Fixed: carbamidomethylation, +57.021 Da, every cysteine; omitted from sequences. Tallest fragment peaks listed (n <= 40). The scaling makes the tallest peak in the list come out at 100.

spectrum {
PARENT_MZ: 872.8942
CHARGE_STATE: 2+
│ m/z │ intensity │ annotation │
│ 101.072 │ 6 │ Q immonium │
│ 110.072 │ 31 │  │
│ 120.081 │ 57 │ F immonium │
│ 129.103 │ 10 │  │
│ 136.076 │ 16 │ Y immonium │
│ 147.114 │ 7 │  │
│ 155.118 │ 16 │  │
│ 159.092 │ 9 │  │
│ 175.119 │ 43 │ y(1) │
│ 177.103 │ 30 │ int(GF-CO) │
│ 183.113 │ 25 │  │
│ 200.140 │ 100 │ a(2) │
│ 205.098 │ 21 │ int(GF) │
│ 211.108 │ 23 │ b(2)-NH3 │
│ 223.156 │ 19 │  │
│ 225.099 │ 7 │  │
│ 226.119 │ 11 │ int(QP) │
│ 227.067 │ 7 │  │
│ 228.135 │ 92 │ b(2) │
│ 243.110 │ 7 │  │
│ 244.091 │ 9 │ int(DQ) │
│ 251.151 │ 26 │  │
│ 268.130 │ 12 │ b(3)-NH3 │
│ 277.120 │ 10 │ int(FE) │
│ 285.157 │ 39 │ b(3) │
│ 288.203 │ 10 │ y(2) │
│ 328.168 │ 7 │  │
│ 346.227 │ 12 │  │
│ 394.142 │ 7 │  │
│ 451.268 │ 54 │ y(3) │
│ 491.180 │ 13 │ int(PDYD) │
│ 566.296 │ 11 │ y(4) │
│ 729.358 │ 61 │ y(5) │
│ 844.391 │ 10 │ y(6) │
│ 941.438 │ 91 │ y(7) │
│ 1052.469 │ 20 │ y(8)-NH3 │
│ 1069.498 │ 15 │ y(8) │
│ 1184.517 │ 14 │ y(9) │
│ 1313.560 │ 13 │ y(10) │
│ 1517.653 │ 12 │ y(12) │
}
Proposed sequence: NLGFEDQPDYDYLR (99%)
Mods: none; Chemical formula: C78H109N19O27; Calculated mass: 1743.7740 Da; Error: -0.1 ppm; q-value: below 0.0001; Protein: non-specific serine/threonine protein kinase (ck-1b, V5IKR9); Protein positions: 264-277; Observed mass: 1743.774 Da; Residues whose order the peaks leave open: N1-L2

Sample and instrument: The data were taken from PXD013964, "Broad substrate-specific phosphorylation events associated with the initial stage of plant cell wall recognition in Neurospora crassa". The material is from Neurospora crassa. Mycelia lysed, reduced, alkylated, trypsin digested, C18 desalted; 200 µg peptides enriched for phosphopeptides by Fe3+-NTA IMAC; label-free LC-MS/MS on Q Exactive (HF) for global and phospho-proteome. Experimental condition: strain: FGSC 2489; genotype: wild type; medium: Vogel's salts, pre-grown on 2% sucrose; treatment: D-xylose; dose: 2 mM; time: 2 minute. Protein digestion was performed with trypsin.